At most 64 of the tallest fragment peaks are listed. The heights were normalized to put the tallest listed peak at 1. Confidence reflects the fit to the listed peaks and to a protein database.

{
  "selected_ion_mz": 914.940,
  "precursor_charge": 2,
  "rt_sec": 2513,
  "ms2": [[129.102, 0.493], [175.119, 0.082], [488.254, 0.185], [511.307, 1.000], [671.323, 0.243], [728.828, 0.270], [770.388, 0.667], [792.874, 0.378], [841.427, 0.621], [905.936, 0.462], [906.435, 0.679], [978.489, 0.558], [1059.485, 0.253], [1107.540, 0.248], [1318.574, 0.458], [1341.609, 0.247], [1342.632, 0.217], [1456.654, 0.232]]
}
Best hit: MLKDSFEHAGSDKHAR
Estimated probability: 0.99
Monoisotopic mass: 1827.8686 Da | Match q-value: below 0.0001 | From protein: Chaperone protein HscA homolog (hscA, Q88PK4) | Observed mass: 1827.865 Da
Fragment annotation:
y4	511.307
precursor-17^2	906.435
y7	770.388
y8	841.427
y9	978.489
precursor-18^2	905.936
b12	1318.574
y14^2	792.874
y13^2	728.828
b9	1059.485
y10	1107.540
y12	1341.609
y12^2	671.323
y13	1456.654
b4	488.254
y1	175.119

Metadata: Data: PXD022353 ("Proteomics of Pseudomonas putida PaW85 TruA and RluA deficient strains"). Sample organism: Pseudomonas putida KT2440. Sample conditions: strain: PaW85 (KT2440 isogenic); material: whole cells; genotype: rluA deletion; medium: M9 glucose + casamino acids; time: mid-log phase. Enzymatic digestion was performed using trypsin. Which instrument? LTQ Orbitrap XL.